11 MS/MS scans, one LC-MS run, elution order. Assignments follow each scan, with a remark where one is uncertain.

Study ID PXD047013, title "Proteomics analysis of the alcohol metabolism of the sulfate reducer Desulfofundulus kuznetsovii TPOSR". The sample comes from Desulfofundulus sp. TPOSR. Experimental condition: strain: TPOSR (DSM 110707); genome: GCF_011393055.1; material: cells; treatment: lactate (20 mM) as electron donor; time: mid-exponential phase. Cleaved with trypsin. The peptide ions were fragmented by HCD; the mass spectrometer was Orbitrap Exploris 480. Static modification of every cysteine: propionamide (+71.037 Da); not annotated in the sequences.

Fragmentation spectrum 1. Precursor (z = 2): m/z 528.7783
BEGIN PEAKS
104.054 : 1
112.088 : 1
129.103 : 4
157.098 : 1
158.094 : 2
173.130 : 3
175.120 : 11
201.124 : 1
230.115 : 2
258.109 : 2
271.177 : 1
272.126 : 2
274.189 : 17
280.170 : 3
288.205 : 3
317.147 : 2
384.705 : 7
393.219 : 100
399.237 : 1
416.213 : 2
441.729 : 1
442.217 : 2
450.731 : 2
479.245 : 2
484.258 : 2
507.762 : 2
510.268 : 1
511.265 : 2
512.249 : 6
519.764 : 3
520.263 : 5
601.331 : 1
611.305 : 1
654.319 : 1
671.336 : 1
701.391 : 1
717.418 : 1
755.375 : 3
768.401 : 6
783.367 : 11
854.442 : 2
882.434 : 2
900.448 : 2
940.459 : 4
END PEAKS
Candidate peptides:
- VGDPEREVR, probability 0.99
Formula: C43H73N15O16
Calculated monoisotopic mass: 1055.5360 Da
Intensity explained: 86%
Cleavages seen: 7 of 8
Marked peaks:
* 175.120 = y1+
* 274.189 = y2+
* 280.170 = y4++
* 393.219 = y6++
* 900.448 = y7+
* 450.731 = y7++
* 479.245 = y8++
* 157.098 = b2+
* 272.126 = b3+
* 654.319 = b6+
* 783.367 = b7+
* 882.434 = b8+
* 158.094 = y1-NH3+
* 768.401 = y6-NH3+
* 384.705 = y6-NH3++
* 441.729 = y7-H2O++
* 442.217 = y7-NH3++
* 940.459 = y8-NH3+
* 129.103 = a2+
* 755.375 = a7+
* 854.442 = a8+
* 520.263 = precursor-NH3++
* 512.249 = PERE internal
* 112.088 = immonium R-NH3

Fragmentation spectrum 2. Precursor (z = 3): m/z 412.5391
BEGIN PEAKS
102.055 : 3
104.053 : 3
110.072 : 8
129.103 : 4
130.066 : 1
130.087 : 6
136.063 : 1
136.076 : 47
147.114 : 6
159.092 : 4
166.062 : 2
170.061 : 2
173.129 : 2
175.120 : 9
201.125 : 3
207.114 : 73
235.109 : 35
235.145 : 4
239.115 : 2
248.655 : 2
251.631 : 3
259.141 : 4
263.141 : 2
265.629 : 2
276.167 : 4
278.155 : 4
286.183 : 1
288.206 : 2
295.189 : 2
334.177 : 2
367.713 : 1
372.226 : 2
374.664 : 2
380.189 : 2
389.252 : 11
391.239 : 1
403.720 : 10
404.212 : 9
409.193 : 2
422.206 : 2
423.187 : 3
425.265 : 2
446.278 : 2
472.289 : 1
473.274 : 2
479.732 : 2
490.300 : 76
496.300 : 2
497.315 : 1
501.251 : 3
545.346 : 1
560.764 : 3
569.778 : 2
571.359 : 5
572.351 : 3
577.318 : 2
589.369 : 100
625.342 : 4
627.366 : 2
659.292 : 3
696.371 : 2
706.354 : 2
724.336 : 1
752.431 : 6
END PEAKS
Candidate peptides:
- PHTGHEWLMK, probability 0.90
Formula: C56H82N16O14S
Calculated monoisotopic mass: 1234.5917 Da
Intensity explained: 12%
Cleavages seen: 7 of 9
Marked peaks:
* 147.114 = y1+
* 278.155 = y2+
* 391.239 = y3+
* 577.318 = y4+
* 706.354 = y5+
* 501.251 = y8++
* 569.778 = y9++
* 380.189 = y9+++
* 265.629 = b5++
* 659.292 = b6+
* 423.187 = b7++
* 479.732 = b8++
* 129.103 = y1-H2O+
* 130.087 = y1-NH3+
* 102.055 = immonium E
* 104.053 = immonium M
* 110.072 = immonium H
* 159.092 = immonium W

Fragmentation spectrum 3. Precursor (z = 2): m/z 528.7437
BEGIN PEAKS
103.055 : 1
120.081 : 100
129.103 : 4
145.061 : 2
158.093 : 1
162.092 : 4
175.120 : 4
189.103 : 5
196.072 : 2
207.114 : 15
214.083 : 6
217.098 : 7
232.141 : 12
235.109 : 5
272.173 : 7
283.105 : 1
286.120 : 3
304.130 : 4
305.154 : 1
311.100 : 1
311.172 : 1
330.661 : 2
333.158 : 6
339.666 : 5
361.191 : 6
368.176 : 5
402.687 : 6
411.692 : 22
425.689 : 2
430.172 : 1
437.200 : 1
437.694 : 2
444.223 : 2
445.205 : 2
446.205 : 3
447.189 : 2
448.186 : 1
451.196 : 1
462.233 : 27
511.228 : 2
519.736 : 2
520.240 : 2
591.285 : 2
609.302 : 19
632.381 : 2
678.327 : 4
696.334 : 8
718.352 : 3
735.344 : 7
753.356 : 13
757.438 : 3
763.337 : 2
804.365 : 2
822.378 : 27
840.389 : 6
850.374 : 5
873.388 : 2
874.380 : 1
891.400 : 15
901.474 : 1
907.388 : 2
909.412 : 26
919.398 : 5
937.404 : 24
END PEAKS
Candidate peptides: no peptide assigned

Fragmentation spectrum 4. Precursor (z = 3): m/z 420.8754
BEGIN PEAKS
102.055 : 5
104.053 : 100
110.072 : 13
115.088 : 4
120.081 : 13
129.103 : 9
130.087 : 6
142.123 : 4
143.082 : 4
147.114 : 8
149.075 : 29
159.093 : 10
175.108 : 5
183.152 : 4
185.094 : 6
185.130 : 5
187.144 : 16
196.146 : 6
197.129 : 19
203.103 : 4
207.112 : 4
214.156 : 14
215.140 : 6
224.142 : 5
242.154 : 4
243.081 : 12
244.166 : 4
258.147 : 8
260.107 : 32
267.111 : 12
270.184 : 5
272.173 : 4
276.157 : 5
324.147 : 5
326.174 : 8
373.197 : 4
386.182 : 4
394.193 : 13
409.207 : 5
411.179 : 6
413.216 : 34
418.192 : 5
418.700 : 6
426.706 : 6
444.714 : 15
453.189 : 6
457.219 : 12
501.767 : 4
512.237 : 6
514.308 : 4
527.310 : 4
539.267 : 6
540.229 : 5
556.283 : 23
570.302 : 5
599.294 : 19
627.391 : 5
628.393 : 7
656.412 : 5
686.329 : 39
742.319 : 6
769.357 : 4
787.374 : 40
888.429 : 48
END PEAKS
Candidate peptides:
- MQITTSWHEK, probability 0.99
Formula: C55H85N15O17S
Calculated monoisotopic mass: 1259.5969 Da
Intensity explained: 76%
Cleavages seen: 8 of 9
Marked peaks:
* 147.114 = y1+
* 276.157 = y2+
* 413.216 = y3+
* 207.112 = y3++
* 599.294 = y4+
* 686.329 = y5+
* 787.374 = y6+
* 394.193 = y6++
* 888.429 = y7+
* 444.714 = y7++
* 260.107 = b2+
* 373.197 = b3+
* 129.103 = y1-H2O+
* 130.087 = y1-NH3+
* 258.147 = y2-H2O+
* 769.357 = y6-H2O+
* 556.283 = y9-H2O++
* 243.081 = b2-NH3+
* 457.219 = b4-NH3+
* 175.108 = TT-CO internal
* 185.094 = TT-H2O internal
* 187.144 = IT-CO internal
* 197.129 = IT-H2O internal
* 203.103 = TT internal
* 214.156 = QI-CO internal
* 215.140 = IT internal
* 242.154 = QI internal
* 267.111 = HE internal
* 324.147 = WH internal
* 411.179 = SWH internal
* 453.189 = WHE internal
* 102.055 = immonium E
* 104.053 = immonium M
* 110.072 = immonium H
* 159.093 = immonium W

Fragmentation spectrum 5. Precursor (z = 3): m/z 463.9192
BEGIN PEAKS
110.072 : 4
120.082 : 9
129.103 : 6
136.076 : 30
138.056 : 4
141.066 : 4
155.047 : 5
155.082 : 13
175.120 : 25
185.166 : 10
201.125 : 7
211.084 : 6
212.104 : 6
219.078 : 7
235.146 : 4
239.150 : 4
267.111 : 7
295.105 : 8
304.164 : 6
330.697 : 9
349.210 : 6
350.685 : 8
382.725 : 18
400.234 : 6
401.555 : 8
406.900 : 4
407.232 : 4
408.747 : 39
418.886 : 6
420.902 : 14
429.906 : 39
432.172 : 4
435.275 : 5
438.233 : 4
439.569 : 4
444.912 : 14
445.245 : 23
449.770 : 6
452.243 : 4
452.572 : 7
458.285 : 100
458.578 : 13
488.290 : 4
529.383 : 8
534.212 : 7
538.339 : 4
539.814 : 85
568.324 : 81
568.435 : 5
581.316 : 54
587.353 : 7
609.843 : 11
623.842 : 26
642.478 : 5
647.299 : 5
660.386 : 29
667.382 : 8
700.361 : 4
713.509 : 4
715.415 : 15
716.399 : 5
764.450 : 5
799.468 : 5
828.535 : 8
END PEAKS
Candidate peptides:
- GNT[Dehydrated]GYVRPQFIR, probability 0.90
Formula: C63H96N20O16
Calculated monoisotopic mass: 1388.7313 Da
Intensity explained: 53%
Cleavages seen: 9 of 11
Marked peaks:
* 175.120 = y1+
* 435.275 = y3+
* 660.386 = y5+
* 330.697 = y5++
* 408.747 = y6++
* 458.285 = y7++
* 539.814 = y8++
* 568.324 = y9++
* 609.843 = y10++
* 406.900 = y10+++
* 444.912 = y11+++
* 799.468 = y6-NH3+
* 400.234 = y6-NH3++
* 449.770 = y7-NH3++
* 155.047 = b2-NH3+
* 295.105 = b4-NH3+
* 141.066 = T[Dehydrated]G internal
* 120.082 = immonium F
* 136.076 = immonium Y
* 407.232 = y10+++ iso1

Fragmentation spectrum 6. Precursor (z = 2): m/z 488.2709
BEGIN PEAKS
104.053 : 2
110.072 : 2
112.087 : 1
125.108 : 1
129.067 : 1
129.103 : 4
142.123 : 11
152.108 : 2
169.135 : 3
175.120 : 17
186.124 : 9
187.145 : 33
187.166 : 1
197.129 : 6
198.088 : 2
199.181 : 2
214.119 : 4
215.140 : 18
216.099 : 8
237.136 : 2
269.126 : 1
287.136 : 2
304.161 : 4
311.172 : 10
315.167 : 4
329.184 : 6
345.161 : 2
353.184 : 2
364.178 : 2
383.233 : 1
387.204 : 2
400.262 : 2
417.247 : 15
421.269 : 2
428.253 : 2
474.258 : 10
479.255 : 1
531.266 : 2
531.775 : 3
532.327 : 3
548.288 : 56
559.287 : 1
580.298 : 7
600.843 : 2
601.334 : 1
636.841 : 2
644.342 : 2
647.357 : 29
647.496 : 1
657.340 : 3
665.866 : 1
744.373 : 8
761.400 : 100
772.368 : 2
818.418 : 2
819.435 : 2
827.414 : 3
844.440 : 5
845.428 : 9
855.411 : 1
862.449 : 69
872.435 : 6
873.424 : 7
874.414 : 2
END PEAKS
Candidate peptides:
- ITNVMLER, probability 0.99
Formula: C41H74N12O13S
Calculated monoisotopic mass: 974.5219 Da
Intensity explained: 80%
Cleavages seen: 7 of 7
Marked peaks:
* 175.120 = y1+
* 304.161 = y2+
* 417.247 = y3+
* 548.288 = y4+
* 647.357 = y5+
* 761.400 = y6+
* 862.449 = y7+
* 215.140 = b2+
* 329.184 = b3+
* 428.253 = b4+
* 287.136 = y2-NH3+
* 531.266 = y4-NH3+
* 744.373 = y6-NH3+
* 844.440 = y7-H2O+
* 845.428 = y7-NH3+
* 197.129 = b2-H2O+
* 311.172 = b3-H2O+
* 187.145 = a2+
* 186.124 = NV-CO internal
* 198.088 = TN-H2O internal
* 214.119 = NV internal
* 216.099 = TN internal
* 315.167 = TNV internal
* 345.161 = NVM internal
* 104.053 = immonium M
* 112.087 = immonium R-NH3

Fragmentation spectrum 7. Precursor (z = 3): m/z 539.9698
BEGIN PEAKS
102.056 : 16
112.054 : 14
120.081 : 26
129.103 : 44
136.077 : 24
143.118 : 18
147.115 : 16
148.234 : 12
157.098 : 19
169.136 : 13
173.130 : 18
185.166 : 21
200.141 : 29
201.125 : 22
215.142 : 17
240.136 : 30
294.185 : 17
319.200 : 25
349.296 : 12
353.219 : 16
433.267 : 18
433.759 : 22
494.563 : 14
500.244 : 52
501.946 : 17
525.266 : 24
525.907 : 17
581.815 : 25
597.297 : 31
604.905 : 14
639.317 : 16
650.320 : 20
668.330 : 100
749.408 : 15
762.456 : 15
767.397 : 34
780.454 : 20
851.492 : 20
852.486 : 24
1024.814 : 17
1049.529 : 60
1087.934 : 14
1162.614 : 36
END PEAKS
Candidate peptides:
- VGSIVLAT[Dehydrated]GAVAYDATK, probability 0.85
Formula: C73H120N18O23
Calculated monoisotopic mass: 1616.8774 Da
Intensity explained: 53%
Cleavages seen: 9 of 16
Marked peaks:
* 147.115 = y1+
* 319.200 = y3+
* 597.297 = y5+
* 668.330 = y6+
* 767.397 = y7+
* 1049.529 = y11+
* 525.266 = y11++
* 1162.614 = y12+
* 581.815 = y12++
* 157.098 = b2+
* 780.454 = b9+
* 851.492 = b10+
* 650.320 = y6-H2O+
* 762.456 = b9-H2O+
* 129.103 = a2+
* 173.130 = SI-CO internal
* 201.125 = SI internal
* 136.077 = immonium Y

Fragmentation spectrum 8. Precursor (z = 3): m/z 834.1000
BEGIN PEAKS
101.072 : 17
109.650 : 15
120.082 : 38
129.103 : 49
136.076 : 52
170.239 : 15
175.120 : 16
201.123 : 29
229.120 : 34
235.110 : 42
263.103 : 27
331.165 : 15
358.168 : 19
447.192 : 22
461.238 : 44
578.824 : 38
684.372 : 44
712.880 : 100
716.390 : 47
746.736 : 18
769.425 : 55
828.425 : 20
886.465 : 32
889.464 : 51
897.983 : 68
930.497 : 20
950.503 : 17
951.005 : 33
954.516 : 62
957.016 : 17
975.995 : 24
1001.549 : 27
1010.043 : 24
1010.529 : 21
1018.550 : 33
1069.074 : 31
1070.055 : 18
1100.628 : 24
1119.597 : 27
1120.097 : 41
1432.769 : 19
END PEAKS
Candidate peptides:
- VEELEKGPWPSFVADAKQEALR with an M+1 precursor, probability 0.90
Formula: C113H175N29O35
Calculated monoisotopic mass: 2498.2805 Da
Intensity explained: 26%
Cleavages seen: 9 of 21
Marked peaks:
* 175.120 = y1+
* 930.497 = y8+
* 1001.549 = y9+
* 1100.628 = y10+
* 716.390 = y13++
* 886.465 = y16++
* 950.503 = y17++
* 229.120 = b2+
* 358.168 = b3+
* 201.123 = a2+
* 101.072 = immonium Q
* 120.082 = immonium F
* 951.005 = y17++ iso1

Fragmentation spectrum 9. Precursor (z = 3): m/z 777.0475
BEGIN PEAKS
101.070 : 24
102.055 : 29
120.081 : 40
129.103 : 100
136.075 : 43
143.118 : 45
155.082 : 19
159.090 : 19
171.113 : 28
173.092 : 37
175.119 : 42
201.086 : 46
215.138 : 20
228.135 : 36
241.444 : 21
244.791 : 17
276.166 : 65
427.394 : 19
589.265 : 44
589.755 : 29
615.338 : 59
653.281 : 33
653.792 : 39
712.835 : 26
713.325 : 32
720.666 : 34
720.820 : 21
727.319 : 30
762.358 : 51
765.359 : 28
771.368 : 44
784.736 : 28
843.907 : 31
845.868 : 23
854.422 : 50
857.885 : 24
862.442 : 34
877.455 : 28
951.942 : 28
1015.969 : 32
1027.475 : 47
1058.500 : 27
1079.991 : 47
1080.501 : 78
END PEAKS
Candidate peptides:
- GLGAQLVNAEGEQFVYPLETR with a calcium ion in place of two protons (+37.947 Da) (unlocalised), probability 0.40
Marked peaks:
* 175.119 = y1+
* 276.166 = y2+
* 615.338 = y5+
* 845.868 = y14++
* 951.942 = y16++
* 1015.969 = y17++
* 1079.991 = y19++
* 171.113 = b2+
* 228.135 = b3+
* 143.118 = a2+
* 771.368 = precursor-NH3+++
* 101.070 = immonium Q
* 102.055 = immonium E
* 120.081 = immonium F
* 136.075 = immonium Y
* 1080.501 = y19++ iso1

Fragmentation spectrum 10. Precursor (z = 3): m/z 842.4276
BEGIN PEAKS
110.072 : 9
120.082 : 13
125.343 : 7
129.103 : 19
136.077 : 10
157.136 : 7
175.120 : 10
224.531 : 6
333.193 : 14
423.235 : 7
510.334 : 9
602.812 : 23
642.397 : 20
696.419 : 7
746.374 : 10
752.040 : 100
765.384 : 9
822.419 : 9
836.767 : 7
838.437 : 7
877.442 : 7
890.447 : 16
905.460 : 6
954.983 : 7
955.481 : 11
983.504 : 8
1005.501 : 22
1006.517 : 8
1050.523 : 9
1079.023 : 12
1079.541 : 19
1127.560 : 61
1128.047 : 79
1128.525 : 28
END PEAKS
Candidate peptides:
- TGIPFTEHLID[Dehydrated]DYRLAYDTFR, probability 0.45
- TGIPFTEHLIDD[Dehydrated]YRLAYDTFR, probability 0.45
The site of the modification is ambiguous.
Marked peaks, assuming the first:
* 175.120 = y1+
* 423.235 = y3+
* 602.812 = y9++
* 765.384 = y12++
* 890.447 = y14++
* 954.983 = y15++
* 1005.501 = y16++
* 1079.023 = y17++
* 1127.560 = y18++
* 752.040 = y18+++
* 746.374 = b7+
* 877.442 = b15++
* 110.072 = immonium H
* 120.082 = immonium F
* 136.077 = immonium Y
* 955.481 = y15++ iso1

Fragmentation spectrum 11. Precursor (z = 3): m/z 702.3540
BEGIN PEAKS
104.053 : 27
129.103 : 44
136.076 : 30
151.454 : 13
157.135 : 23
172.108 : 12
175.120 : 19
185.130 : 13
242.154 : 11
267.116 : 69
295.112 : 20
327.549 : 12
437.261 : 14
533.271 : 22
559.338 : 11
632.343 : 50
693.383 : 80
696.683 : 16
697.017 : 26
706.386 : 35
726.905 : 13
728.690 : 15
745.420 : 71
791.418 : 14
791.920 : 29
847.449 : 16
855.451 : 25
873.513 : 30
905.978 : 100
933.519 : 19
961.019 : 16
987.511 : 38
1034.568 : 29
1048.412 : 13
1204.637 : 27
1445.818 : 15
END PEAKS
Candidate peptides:
- MYTQEMLEAIKLVEQTR plus a sodium ion in place of a proton (+21.982 Da), site not determined, probability 0.90
Marked peaks:
* 175.120 = y1+
* 533.271 = y4+
* 632.343 = y5+
* 745.420 = y6+
* 873.513 = y7+
* 437.261 = y7++
* 726.905 = y12++
* 791.418 = y13++
* 855.451 = y14++
* 905.978 = y15++
* 987.511 = y16++
* 295.112 = b2+
* 1048.412 = b8+
* 267.116 = a2+
* 696.683 = precursor-NH3+++
* 157.135 = AI-CO internal
* 185.130 = AI internal
* 104.053 = immonium M
* 136.076 = immonium Y
* 697.017 = precursor-NH3+++ iso1